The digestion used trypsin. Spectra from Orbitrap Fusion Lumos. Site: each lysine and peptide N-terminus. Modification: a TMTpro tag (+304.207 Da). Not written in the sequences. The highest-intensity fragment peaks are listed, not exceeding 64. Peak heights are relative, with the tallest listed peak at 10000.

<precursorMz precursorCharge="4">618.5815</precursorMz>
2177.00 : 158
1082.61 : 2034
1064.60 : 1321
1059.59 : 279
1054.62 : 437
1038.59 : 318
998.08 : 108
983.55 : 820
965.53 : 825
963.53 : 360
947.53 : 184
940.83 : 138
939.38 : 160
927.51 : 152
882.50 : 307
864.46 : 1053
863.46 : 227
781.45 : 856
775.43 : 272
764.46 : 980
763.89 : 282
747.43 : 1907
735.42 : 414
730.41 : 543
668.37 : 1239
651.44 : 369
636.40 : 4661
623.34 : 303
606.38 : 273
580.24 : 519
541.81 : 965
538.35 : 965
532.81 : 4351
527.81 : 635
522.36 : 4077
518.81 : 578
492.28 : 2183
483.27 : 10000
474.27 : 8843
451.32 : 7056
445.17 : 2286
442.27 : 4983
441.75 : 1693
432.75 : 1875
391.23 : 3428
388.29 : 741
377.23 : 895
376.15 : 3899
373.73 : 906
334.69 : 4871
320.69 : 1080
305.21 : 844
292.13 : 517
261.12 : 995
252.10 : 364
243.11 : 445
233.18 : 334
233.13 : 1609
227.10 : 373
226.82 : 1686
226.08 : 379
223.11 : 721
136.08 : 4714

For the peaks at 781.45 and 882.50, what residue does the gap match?
Gap of 101.05 observed, consistent with residue mass 101.05 for threonine (T).

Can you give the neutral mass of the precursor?
M = (m/z − 1.00728) × 4 = 2470.297 Da.

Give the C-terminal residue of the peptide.
Lysine, written K.

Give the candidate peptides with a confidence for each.
HPEITTVPYDSYQNAK - 99%

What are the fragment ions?
483.27 -> b6-H2O++, 451.32 -> y1, 442.27 -> b1, 334.69 -> b3++, 136.08 -> immonium Y, 636.40 -> y3, 532.81 -> b7-H2O++, 522.36 -> y2, 376.15 -> PYD internal, 391.23 -> b4++, 492.28 -> b6++, 1082.61 -> b7, 747.43 -> y4-NH3, 432.75 -> b5-H2O++, 441.75 -> b5++, 233.13 -> PY-CO internal, 1064.60 -> b7-H2O, 668.37 -> b3, 261.12 -> PY internal, 764.46 -> y4, 541.81 -> b7++, 781.45 -> b4, 305.21 -> tag ion, 965.53 -> b6-H2O, 983.55 -> b6, 292.13 -> YQ internal, 243.11 -> QN internal, 1054.62 -> a7, 227.10 -> PE internal, 882.50 -> b5, 763.89 -> b11-H2O++
Probable co-eluting peptide: TTVEEVNQLSK [z=3] - 538.35 -> y2, 606.38 -> b3, 651.44 -> y3, 735.42 -> b4, 864.46 -> b5, 963.53 -> b6